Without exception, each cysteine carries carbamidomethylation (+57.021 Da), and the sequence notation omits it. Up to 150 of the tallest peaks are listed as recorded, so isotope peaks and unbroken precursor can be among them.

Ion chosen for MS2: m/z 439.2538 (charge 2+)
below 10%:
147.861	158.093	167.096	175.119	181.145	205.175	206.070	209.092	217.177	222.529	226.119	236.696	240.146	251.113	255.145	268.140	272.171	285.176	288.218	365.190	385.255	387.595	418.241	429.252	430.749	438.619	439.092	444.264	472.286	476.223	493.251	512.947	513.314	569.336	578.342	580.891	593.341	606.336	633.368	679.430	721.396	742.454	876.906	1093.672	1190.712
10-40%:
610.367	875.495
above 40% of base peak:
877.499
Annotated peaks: 175.119 y1 | 272.171 y2 | 385.255 y3 | 513.314 y4 | 610.367 y5 | 268.140 b2 | 365.190 b3 | 493.251 b4 | 606.336 b5 | 158.093 y1-17 | 255.145 y2-17 | 593.341 y5-17 | 251.113 b2-17 | 476.223 b4-17 | 240.146 a2 | 578.342 a5 | 877.499 precursor
Likeliest peptide: [Gln->pyro-Glu]-QRPQIPR (prob. 0.98)
Calculated monoisotopic mass: 876.4930 Da | Precursor mass error: +0.1 ppm | Intensity explained: 79% | Order not shown by the fragments: Q1-R2

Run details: Sample source (organism): Physcomitrium patens. For digestion, trypsin was used. The mass spectrometer used for acquisition was LTQ Orbitrap Velos.